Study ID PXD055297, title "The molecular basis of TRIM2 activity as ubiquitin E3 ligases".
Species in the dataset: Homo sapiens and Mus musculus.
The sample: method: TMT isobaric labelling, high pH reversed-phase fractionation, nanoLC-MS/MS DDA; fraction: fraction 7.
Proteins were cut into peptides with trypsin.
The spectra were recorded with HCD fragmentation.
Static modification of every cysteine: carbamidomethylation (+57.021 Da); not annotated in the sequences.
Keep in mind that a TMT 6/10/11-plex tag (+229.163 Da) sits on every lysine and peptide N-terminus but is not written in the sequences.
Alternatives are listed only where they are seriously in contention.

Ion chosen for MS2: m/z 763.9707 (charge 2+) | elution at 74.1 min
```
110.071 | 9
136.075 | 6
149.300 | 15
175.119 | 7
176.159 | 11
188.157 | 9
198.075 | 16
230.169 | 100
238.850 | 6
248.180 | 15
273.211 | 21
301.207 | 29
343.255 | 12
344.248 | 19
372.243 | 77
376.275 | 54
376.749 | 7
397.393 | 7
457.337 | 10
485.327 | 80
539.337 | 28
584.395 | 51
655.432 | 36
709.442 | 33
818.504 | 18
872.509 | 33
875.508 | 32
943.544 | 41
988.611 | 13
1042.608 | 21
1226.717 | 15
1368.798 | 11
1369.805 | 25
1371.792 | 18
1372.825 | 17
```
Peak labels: 136.08 immonium Y; 230.17 cleaved tag; 273.21 a1; 301.21 b1; 376.28 y1; 539.34 y2; 584.40 b4; 655.43 b5; 709.44 y4; 818.50 b6; 872.51 y5; 875.51 b7; 943.54 y6; 988.61 b8
First choice: AVALAYGIYK (confidence 95%)
Mods: only the fixed ones
Molecular formula: C68[13C]8H121N13[15N]2O17
Theoretical neutral mass: 1525.9274 Da
Error: -0.4 ppm
Matched intensity: 55%
Bonds covered: 7 of 9
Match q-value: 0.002
Order not fixed by the main ion series: V2-L4